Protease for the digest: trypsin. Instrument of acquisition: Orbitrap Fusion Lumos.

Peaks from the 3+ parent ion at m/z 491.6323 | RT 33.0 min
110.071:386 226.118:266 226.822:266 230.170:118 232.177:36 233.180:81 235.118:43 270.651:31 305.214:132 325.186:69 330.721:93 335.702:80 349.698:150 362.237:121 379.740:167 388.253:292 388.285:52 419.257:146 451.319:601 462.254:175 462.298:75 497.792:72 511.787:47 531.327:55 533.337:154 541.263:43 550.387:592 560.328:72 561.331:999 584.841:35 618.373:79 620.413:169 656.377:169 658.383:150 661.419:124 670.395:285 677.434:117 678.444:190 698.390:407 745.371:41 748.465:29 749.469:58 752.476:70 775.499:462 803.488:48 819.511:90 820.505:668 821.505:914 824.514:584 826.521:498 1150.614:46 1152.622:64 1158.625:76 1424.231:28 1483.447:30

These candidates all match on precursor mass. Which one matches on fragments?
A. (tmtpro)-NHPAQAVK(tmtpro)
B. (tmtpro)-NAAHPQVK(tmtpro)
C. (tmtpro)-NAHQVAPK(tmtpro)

Candidate B. The matched b and y ions number 5 for A, 11 for B and 3 for C.

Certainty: 0.99
Fragment annotation: 110.071 [Imm-H]; 226.118 [int(PQ)]; 235.118 [int(HP)]; 305.214 [whole tag]; 325.186 [int(PQV)]; 349.698 [b4²⁺]; 379.740 [y4-NH3²⁺]; 388.253 [y4²⁺]; 419.257 [b1]; 451.319 [y1]; 462.254 [b6²⁺]; 462.298 [a2]; 511.787 [b7²⁺]; 533.337 [a3]; 550.387 [y2]; 561.331 [b3]; 661.419 [y3-NH3]; 670.395 [a4]; 678.444 [y3]; 698.390 [b4]; 775.499 [y4]